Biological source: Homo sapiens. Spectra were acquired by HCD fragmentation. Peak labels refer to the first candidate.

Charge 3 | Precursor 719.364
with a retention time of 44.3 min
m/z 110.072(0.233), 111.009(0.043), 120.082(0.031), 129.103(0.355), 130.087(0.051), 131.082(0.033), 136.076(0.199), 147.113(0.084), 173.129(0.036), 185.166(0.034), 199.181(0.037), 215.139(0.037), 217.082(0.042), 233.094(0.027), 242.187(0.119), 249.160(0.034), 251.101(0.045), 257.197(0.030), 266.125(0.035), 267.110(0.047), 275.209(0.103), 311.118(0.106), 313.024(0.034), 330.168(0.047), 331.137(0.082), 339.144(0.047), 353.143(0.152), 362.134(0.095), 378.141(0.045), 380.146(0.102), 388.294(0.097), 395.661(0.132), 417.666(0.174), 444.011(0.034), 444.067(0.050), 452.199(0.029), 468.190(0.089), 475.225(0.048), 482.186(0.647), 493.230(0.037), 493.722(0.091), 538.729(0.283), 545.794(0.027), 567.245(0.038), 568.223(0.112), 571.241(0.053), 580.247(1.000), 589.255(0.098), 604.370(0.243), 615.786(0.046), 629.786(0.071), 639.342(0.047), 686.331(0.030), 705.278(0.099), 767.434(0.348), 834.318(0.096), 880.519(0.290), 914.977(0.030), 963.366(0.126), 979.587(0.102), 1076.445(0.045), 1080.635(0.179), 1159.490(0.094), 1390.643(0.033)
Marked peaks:
mz,ion
110.072,immonium H
129.103,y1-18
130.087,y1-17
136.076,immonium Y
147.113,y1
215.139,int LT
217.082,int SE
233.094,int YS-18
242.187,int LK
251.101,int YS
257.197,y2-18
266.125,int HQ
267.110,int EH
275.209,y2
311.118,b2
330.168,int SEL
353.143,b5^2
362.134,int YSE-18
380.146,int YSE
388.294,y3
417.666,b6^2
482.186,b7^2
493.230,int LYSE
538.729,b8^2
568.223,b4
580.247,b9-18^2
589.255,b9^2
604.370,y5
629.786,b10-18^2
686.331,b11-18^2
705.278,b5
767.434,y6
834.318,b6
880.519,y7
914.977,y15-17^2
963.366,b7
979.587,y8
1076.445,b8
1080.635,y9
1159.490,b9-18
Peptide call: (+42.01)-MHQEHEELTVLYSELKK
Confidence: 99%
Mods: acetylation on the N-terminus
Calculated mass: 2155.0620 Da
Explained intensity: 84%
Protein match: Fc receptor-like protein 3 (FCRL3, Q96P31)
Location: 681-697
Taxon: Homo sapiens
Observed mass: 2155.070 Da
Order not shown by the fragments: M1-H2, Q3-E4, S13-E14